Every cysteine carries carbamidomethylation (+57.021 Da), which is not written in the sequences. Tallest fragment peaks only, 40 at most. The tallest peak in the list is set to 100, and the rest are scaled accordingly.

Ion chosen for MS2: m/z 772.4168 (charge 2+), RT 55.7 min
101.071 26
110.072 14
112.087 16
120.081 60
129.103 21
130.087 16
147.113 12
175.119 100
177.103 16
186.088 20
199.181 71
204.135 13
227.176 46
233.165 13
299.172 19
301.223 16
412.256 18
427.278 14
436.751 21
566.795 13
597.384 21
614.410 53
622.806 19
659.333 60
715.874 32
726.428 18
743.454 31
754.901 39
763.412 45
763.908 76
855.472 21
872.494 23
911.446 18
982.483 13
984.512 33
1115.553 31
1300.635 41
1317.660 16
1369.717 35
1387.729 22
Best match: LLGQMEEEGILRR, probability 0.99
Modified residues: none; Molecular formula: C65H114N20O21S; Theoretical neutral mass: 1542.8188 Da; Precursor error: +0.2 ppm; Explained intensity: 75%; Taxon: Homo sapiens; Neutral mass: 1542.819 Da; Order taken from the database: G3-Q4, M5-E6, G9-R12
Peak assignments: 101.071 imm. Q, 112.087 imm. R-NH3, 175.119 y1, 186.088 internal GQ, 199.181 a2, 227.176 b2, 299.172 internal LGQ, 412.256 b4, 427.278 y3-NH3, 436.751 y7²⁺, 566.795 y9²⁺, 597.384 y5-NH3, 614.410 y5, 659.333 y11²⁺, 715.874 y12²⁺, 726.428 y6-NH3, 743.454 y6, 763.412 precursor-H2O²⁺, 763.908 precursor-NH3²⁺, 855.472 y7-NH3, 872.494 y7, 984.512 y8-NH3, 1115.553 y9-NH3, 1300.635 y11-NH3, 1317.660 y11, 1369.717 b12

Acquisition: Taxon: Homo sapiens. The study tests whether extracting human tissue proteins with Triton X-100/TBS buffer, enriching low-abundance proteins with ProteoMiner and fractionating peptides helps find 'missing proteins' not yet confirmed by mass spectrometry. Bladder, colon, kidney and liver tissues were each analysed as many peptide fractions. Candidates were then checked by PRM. Sample conditions: material: kidney tissue; method: LC-MS/MS, Q Exactive HF. Proteolysis: trypsin. Fragment ions were generated by HCD.